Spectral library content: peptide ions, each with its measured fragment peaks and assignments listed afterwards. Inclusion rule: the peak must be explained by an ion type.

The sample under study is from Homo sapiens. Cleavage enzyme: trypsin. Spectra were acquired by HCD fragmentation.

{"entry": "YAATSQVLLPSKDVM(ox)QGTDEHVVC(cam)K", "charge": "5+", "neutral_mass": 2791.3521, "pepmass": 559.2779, "mz": [110.071, 129.102, 130.087, 133.044, 136.076, 147.113, 207.113, 235.109, 307.143, 315.166, 406.213, 505.284, 578.263, 604.283, 615.950, 622.283, 642.342, 703.345, 721.354, 771.380, 834.424, 874.904, 875.409, 923.426, 1044.490], "intensity": [82, 95, 28, 30, 100, 48, 29, 24, 55, 99, 35, 20, 20, 17, 61, 25, 16, 26, 54, 20, 21, 19, 32, 15, 20], "assignment": ["imm. H", "y1-H2O", "y1-NH3", "imm. C(cam)", "imm. Y", "y1", "a2", "b2", "y2", "int(SQV)", "y3", "y4", "y10-NH3^2+", "b6-H2O", "y16^3+", "b6", "y5", "b7-H2O", "b7", "y6", "b8", "y15^2+", "y15^2+ iso1", "y16^2+", "y9"]}
Reliability: very high

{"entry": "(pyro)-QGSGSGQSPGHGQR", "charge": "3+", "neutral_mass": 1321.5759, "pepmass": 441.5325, "mz": [110.072, 117.066, 145.061, 169.061, 175.119, 186.088, 228.098, 238.083, 249.134, 256.092, 273.120, 326.173, 360.200, 369.688, 425.203, 497.259, 534.254, 554.280, 651.333, 738.362], "intensity": [36, 38, 70, 34, 20, 28, 15, 32, 27, 22, 20, 60, 37, 39, 25, 20, 19, 47, 100, 35], "assignment": ["imm. H", "int(GS-CO)", "int(GS)", "b2", "y1", "int(GQ)", "a3", "b3-H2O", "y4^2+", "b3", "int(SGQ)", "y6^2+", "y3", "y7^2+", "y8-NH3^2+", "y4", "y11^2+", "y5", "y6", "y7"]}
Reliability: very high